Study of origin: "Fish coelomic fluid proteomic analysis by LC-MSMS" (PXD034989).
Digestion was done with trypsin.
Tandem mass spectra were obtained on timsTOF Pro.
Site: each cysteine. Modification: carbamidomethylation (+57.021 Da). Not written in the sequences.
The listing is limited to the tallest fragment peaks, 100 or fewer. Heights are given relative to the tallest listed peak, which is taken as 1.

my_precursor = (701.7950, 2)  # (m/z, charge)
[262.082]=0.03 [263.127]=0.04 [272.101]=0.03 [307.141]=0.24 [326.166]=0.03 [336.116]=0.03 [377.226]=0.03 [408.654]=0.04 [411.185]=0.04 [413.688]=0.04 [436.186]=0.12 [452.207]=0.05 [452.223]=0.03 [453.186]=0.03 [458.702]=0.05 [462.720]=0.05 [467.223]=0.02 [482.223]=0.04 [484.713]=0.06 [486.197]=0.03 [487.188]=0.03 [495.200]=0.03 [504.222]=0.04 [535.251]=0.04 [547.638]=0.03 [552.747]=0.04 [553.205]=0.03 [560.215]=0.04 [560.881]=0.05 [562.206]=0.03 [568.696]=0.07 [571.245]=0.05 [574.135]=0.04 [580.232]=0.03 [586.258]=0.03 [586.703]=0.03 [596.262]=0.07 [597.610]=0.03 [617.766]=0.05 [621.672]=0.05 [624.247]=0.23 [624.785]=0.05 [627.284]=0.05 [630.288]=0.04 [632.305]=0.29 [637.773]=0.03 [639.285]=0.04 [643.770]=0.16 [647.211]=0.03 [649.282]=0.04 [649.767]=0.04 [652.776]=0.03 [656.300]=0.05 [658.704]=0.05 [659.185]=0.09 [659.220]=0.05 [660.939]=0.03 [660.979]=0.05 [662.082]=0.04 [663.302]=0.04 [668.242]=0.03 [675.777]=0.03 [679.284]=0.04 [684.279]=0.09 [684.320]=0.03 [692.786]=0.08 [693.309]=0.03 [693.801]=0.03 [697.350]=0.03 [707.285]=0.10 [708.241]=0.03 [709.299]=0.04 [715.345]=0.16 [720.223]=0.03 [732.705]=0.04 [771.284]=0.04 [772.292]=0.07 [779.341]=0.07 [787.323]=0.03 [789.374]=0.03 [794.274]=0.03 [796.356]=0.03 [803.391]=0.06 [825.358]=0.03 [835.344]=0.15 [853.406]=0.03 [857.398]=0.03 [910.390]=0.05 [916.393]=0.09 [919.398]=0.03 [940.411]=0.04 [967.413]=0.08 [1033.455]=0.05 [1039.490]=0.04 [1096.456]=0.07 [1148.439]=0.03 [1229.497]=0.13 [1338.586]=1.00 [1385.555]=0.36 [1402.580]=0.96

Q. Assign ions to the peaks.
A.
307.141 y2
436.186 y3
535.251 y4
632.305 y5
779.341 y6
916.393 y7
458.702 y7^2
487.188 b4
624.247 b5
771.284 b6
967.413 b8
1096.456 b9
715.345 y6-64
707.285 b6-64
692.786 parent-18^2
1402.580 parent

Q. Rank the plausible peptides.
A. NGEWHM(ox)PVECK (confident, 99%)

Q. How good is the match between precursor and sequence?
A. The deviation from the calculated m/z of 701.7976 is -3.6 ppm.